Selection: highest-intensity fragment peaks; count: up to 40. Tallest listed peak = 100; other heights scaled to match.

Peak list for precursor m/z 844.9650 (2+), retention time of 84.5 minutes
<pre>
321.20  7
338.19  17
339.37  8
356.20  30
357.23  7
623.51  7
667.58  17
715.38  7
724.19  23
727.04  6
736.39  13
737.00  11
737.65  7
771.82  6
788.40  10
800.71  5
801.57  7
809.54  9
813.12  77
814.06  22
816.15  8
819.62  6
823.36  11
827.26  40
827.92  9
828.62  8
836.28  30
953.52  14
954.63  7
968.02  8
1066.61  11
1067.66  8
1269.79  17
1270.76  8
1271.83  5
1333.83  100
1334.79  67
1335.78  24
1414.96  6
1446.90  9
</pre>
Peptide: NKLPGLITSM(+15.99)ETIGAK - fairly high
Chemical formula: C73H129N19O24S; Precursor mass error: -1.4 ppm; Bonds covered: 6 of 15; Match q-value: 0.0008; Protein match: Exocyst complex component 7 (EXOC7, Q9UPT5); Protein's organism: Homo sapiens; Neutral mass: 1687.915 Da
Explained peaks: [(338.19, "b3-H2O"), (356.20, "b3"), (357.23, "b3 isotope"), (623.51, "b6"), (667.58, "y13++"), (724.19, "y14++"), (736.39, "b7"), (788.40, "y15++"), (809.54, "a8"), (819.62, "b8-H2O"), (836.28, "precursor-H2O++"), (953.52, "y9"), (954.63, "y9 isotope"), (1066.61, "y10"), (1067.66, "y10 isotope"), (1333.83, "y13"), (1334.79, "y13 isotope"), (1414.96, "b13"), (1446.90, "y14")]

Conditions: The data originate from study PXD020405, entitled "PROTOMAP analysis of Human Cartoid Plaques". Source organism: Homo sapiens. Conditions of this sample: material: carotid atherosclerotic plaque tissue; clinical group: carotid atherosclerosis; method: SDS-PAGE in-gel tryptic digest, label-free LC-MS/MS; fraction: gel band 7. Digestion enzyme: trypsin. Peptide fragmentation: CID. The fragment scans are low resolution (about ±0.5 m/z).